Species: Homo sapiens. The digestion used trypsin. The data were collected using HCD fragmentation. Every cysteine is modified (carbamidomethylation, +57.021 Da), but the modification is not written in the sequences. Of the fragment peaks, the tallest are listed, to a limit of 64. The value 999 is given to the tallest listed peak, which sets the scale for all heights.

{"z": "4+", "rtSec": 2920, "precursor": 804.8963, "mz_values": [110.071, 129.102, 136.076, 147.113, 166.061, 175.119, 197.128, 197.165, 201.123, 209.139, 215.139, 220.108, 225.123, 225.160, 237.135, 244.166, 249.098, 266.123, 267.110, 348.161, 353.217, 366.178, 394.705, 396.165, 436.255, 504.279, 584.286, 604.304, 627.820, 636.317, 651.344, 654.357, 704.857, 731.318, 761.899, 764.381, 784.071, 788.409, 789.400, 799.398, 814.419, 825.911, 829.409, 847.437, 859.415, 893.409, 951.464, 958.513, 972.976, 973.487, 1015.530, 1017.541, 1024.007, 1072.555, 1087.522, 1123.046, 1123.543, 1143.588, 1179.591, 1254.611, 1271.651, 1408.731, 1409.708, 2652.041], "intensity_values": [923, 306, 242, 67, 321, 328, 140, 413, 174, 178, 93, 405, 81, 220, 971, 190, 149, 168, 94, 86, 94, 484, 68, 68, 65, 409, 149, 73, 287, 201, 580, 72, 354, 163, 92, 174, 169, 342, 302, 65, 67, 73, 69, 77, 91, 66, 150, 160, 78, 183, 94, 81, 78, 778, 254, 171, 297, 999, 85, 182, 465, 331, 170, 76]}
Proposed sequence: VHEFAM(ox)KLAGATYMEIHQAGGGIHFTVER
Chance of being right: 99%
Formula: C143H218N40O41S2 | Calculated monoisotopic mass: 3215.5645 Da | Explained intensity: 72% | Cleavages seen: 19 of 28 | Protein match: Probable imidazolonepropionase (AMDHD1, Q96NU7) | Organism: Homo sapiens
Peak assignments: {"1143.588": "y11", "237.135": "b2", "110.071": "imm. H", "1072.555": "y10", "651.344": "y5", "366.178": "b3", "1271.651": "y12", "504.279": "y4", "704.857": "y13++", "788.409": "y6", "1408.731": "y13", "175.119": "y1", "1123.543": "y21++ isotope", "627.820": "b12-H2O++", "1087.522": "y20++", "136.076": "imm. Y", "636.317": "y12++", "973.487": "b17++", "1254.611": "b12-H2O", "209.139": "a2", "201.123": "int(TV)", "1123.046": "y21++", "266.123": "int(HQ)", "731.318": "b6", "958.513": "y8", "249.098": "int(HE-H2O)", "584.286": "b5", "1015.530": "y9", "267.110": "int(HE)", "859.415": "b7", "348.161": "b3-H2O", "1179.591": "y22++", "972.976": "y17++", "825.911": "y15++", "829.409": "y23+++", "394.705": "y6++"}